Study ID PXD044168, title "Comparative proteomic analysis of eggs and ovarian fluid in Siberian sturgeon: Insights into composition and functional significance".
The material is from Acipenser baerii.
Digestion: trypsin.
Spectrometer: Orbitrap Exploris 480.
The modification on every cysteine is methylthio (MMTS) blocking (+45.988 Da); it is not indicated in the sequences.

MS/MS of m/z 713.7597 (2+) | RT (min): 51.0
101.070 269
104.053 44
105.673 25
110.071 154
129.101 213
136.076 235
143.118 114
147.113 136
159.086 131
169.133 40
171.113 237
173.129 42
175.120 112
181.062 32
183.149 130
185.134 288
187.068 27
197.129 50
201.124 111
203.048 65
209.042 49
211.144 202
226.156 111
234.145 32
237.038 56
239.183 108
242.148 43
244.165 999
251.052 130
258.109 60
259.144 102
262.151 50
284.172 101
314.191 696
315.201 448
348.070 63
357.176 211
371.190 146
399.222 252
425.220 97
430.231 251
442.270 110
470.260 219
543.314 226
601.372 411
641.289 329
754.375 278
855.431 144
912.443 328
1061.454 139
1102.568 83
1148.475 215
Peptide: ECSCGTLSEYSR
Assignment confidence: very high
Modified residues: only the fixed ones
Chemical formula: C54H87N15O22S4
Theoretical neutral mass: 1425.5033 Da
Cleavages seen: 9 of 11
Measured neutral mass: 1425.505 Da
Order not fixed by the main ion series: E1-C2, S8-E9
Fragment assignments: 641.29: y5; 912.44: y8; 754.38: y6; 136.08: Y immonium; 1148.48: y10; 855.43: y7; 1061.45: y9; 251.05: a2; 175.12: y1; 425.22: y3; 348.07: b3-H2O; 262.15: y2